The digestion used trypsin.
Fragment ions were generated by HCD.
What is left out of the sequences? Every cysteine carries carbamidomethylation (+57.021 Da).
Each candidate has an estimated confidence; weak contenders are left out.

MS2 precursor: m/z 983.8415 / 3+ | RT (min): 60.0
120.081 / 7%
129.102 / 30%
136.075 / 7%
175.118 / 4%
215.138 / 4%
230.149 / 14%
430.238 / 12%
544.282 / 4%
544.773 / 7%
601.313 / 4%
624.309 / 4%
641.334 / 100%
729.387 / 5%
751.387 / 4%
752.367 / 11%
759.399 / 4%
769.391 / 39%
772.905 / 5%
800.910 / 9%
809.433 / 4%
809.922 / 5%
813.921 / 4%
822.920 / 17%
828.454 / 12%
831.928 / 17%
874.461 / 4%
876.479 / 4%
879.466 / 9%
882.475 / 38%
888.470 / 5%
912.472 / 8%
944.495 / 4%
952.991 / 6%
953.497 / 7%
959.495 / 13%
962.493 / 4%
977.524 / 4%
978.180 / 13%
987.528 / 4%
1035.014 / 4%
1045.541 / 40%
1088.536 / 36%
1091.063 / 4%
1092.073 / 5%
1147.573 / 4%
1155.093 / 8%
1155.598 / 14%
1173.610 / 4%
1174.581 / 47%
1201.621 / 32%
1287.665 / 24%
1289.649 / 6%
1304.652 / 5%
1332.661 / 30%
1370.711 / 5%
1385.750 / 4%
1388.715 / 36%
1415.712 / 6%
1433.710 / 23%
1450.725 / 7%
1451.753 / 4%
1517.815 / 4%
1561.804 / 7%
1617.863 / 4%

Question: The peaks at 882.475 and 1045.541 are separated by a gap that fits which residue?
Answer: The gap amounts to 163.066; the matching residue is tyrosine (Y) at residue mass 163.063.

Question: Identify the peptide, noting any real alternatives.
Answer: VDVTSRAVMEIMTKTIEYLQPNPASR (confident, 99%)

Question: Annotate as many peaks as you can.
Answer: immonium Y = 136.075, y1 = 175.118, internal TI = 215.138, internal TK = 230.149, y4 = 430.238, y5 = 544.282, b10(2+) = 544.773, b11(2+) = 601.313, y6-NH3 = 624.309, y6 = 641.334, b7 = 729.387, y7-H2O = 751.387, y7-NH3 = 752.367, y7 = 769.391, y14-NH3(2+) = 800.910, y14(2+) = 809.433, b15-H2O(2+) = 822.920, b8 = 828.454, b15(2+) = 831.928, b16-H2O(2+) = 879.466, y8 = 882.475, b16(2+) = 888.470, y24(3+) = 912.472, b17(2+) = 952.991, b17(2+)+i = 953.497, b9 = 959.495, y9 = 1045.541, b10 = 1088.536, b19(2+) = 1091.063, b20(2+) = 1155.093, b20(2+)+i = 1155.598, y10 = 1174.581, b11 = 1201.621, y11 = 1287.665, b12 = 1332.661, y12-H2O = 1370.711, y12 = 1388.715, b13 = 1433.710, b14 = 1561.804, y14 = 1617.863